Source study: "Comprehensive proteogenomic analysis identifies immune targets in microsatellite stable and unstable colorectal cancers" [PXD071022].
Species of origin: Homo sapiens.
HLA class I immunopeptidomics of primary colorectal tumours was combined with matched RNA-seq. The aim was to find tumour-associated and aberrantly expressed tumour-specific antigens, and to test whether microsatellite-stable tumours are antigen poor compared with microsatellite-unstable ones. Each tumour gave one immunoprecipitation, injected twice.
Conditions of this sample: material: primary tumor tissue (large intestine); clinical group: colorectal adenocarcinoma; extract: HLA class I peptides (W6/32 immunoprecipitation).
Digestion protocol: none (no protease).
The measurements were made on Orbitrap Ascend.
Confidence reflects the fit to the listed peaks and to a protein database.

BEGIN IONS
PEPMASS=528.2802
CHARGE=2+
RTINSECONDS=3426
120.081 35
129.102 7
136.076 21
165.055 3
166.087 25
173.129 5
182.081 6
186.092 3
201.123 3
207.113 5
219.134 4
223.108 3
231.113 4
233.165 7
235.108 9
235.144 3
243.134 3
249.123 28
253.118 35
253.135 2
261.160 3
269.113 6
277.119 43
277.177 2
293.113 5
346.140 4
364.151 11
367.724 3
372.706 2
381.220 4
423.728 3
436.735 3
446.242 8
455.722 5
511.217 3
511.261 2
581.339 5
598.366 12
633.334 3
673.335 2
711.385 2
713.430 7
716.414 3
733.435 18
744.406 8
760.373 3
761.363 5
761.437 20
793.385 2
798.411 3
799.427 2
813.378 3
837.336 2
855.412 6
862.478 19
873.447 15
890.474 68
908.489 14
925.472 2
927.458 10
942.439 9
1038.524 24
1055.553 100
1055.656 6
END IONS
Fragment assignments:
mz,ion
120.081,imm F
136.076,imm Y
166.087,y1
207.113,int(AY-CO)
235.108,int(AY)
277.119,y2-H2O
293.113,int(YE)
346.140,int(AYE-H2O)
364.151,int(AYE)
372.706,b6-NH3++
381.220,b6++
436.735,b7-H2O++
455.722,y7-NH3++
511.217,y4-H2O
581.339,b5-NH3
598.366,b5
733.435,a6
744.406,b6-NH3
761.437,b6
798.411,y6
862.478,a7
873.447,b7-NH3
890.474,b7
927.458,y7
1055.553,prec
First choice: KERLAYEF [99%]
Mods: none
Elemental formula: C49H74N12O14
Theoretical neutral mass: 1054.5447 Da
Error: +1.0 ppm
Explained intensity: 65%
Backbone bonds with an ion: 5 of 7
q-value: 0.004
From protein: Poly [ADP-ribose] polymerase tankyrase-2 (TNKS2, Q9H2K2)
Residues: 323-330
Taxon: Homo sapiens
Residues whose order the peaks leave open: R3-A5